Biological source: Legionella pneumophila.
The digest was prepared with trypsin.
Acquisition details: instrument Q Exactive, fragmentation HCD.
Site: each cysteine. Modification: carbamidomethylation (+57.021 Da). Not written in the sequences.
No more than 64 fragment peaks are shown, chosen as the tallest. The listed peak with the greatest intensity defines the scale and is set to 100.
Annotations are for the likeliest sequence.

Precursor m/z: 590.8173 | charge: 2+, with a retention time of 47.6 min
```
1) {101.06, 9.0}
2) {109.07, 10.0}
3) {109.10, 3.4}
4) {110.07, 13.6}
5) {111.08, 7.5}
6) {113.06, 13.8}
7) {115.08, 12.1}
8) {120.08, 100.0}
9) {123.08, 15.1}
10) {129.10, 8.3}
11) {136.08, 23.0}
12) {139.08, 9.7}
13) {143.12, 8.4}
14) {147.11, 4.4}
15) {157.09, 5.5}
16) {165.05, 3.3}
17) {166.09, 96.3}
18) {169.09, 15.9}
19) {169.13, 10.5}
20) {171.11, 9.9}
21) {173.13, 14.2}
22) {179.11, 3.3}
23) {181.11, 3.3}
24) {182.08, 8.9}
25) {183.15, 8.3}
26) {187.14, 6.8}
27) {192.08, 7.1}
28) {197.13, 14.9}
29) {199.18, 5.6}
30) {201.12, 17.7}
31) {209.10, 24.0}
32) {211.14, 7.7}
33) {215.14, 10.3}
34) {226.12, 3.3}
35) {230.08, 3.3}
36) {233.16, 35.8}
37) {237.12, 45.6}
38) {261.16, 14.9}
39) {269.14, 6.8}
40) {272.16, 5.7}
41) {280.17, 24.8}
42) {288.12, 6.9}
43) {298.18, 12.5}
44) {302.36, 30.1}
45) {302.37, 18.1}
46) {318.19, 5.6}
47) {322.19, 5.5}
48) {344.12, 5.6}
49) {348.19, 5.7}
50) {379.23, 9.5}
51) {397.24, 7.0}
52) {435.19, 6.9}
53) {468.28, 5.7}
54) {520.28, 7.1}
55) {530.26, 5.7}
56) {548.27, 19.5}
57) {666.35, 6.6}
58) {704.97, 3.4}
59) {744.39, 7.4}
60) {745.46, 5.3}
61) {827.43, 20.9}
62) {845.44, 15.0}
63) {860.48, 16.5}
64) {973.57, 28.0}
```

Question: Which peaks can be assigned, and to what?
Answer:
  120.08 immonium F
  166.09 y1
  237.12 y2
  233.16 a2
  280.17 PVT-H2O internal
  827.43 b8-H2O
  548.27 b5
  201.12 LS internal
  845.44 b8
  261.16 b2
  197.13 PV internal
  173.13 LS-CO internal
  298.18 PVT internal
  169.13 PV-CO internal
  171.11 VA internal
  143.12 VA-CO internal
  744.39 b7
  520.28 a5
  397.24 PVTV internal
  288.12 SAE internal
  272.16 LSA internal
  468.28 PVTVA internal
  530.26 b5-H2O
  348.19 b3

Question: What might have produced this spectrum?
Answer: FLSAEPVTVAF
How sure: 99%